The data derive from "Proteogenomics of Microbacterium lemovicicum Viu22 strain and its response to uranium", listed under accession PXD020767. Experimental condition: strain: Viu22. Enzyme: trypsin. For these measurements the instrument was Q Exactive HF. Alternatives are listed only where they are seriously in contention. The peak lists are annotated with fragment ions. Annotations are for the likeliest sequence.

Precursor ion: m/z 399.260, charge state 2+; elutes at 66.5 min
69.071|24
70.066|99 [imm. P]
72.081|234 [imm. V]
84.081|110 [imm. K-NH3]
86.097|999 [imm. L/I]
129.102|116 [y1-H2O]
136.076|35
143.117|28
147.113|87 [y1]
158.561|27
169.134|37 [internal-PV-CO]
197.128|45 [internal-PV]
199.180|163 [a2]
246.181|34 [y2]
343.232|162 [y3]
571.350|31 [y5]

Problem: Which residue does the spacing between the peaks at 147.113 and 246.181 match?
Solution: The match is valine (V): gap 99.068, residue mass 99.068.

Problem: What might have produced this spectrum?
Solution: LIDLPVK 98%

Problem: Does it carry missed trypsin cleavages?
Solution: There are none.

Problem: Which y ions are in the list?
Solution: y1, y2, y3 and y5.

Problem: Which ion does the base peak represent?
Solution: Peak m/z 86.097 -> imm. L/I: the immonium ion of leucine or isoleucine.